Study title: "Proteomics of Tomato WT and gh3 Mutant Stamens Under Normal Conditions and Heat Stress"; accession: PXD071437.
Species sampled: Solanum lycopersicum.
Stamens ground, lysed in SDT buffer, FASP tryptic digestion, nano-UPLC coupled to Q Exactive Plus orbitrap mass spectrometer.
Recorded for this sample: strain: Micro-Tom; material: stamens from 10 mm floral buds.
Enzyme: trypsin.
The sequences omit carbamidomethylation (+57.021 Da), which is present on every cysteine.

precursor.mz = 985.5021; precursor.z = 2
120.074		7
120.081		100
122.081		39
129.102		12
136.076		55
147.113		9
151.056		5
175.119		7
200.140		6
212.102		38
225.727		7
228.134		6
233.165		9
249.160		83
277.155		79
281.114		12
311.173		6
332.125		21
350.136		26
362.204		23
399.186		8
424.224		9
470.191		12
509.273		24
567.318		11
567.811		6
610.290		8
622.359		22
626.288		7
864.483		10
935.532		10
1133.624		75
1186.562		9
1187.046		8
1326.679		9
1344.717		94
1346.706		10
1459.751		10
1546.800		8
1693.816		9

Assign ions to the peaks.
147.113 y1 | 362.204 y4 | 509.273 y5 | 622.359 y6 | 864.483 y8 | 935.532 y9 | 1133.624 y11 | 567.318 y11++ | 1344.717 y13 | 1459.751 y14 | 277.155 b2 | 424.224 b3 | 626.288 b5 | 129.102 y1-H2O | 249.160 a2 | 212.102 internal PN | 332.125 internal FSD-H2O | 350.136 internal FSD | 399.186 internal PTAE | 120.081 imm. F | 136.076 imm. Y

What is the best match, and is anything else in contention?
YLFSDPNPTAEILFGGTK, very strong

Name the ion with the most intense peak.
Peak at m/z 120.081, assigned imm. F: the immonium ion of phenylalanine.

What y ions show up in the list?
y1, y4, y5, y6, y8, y9, y11, y13 and y14.

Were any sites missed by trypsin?
None present.